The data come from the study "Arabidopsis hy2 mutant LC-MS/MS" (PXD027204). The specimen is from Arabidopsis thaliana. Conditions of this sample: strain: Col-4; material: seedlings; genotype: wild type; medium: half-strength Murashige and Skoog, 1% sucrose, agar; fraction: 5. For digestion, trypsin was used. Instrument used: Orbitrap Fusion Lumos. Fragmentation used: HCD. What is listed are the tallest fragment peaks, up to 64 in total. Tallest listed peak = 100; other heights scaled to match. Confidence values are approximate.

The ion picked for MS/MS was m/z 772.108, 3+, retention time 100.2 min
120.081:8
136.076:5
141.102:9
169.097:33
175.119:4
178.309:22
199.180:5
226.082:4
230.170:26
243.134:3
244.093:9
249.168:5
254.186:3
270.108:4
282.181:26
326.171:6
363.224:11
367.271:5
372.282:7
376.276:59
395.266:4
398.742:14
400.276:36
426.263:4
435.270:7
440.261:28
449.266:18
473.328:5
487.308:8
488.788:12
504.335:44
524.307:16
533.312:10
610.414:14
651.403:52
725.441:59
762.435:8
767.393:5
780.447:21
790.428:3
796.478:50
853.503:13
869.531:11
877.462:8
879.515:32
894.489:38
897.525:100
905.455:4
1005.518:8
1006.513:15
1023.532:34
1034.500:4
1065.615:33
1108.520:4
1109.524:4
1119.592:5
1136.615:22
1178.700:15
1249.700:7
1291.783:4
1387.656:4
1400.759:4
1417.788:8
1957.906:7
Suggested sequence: [TMT6plex]-GLPLDATPALLENEFQK[TMT6plex] (confidence 99%)
Calculated monoisotopic mass: 2313.2986 Da
Intensity explained: 80%
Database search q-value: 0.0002
Residues the ladder does not order: G1-L2, P3-L4, P8-A9
Marked peaks: 897.53 b7, 376.28 y1, 725.44 b5, 651.40 y3, 796.48 b6, 504.34 y2, 894.49 y5, 400.28 b2, 1023.53 y6, 169.10 int(PA), 1065.62 b9, 879.52 b7-H2O, 282.18 int(PAL), 230.17 intact tag, 1136.62 y7, 780.45 y4, 524.31 int(PALLE), 1178.70 b10, 1006.51 y6-NH3, 610.41 b4, 869.53 a7, 244.09 int(EN), 141.10 int(PA-CO), 1417.79 y10, 877.46 y5-NH3, 487.31 y2-NH3, 762.44 y4-H2O, 120.08 imm. F, 1005.52 y6-H2O, 372.28 a2, 1249.70 y8, 326.17 int(PLD), 1119.59 y7-NH3, 395.27 int(PALL), 226.08 int(EN-H2O), 1291.78 b11, 1400.76 y10-NH3, 243.13 int(LE)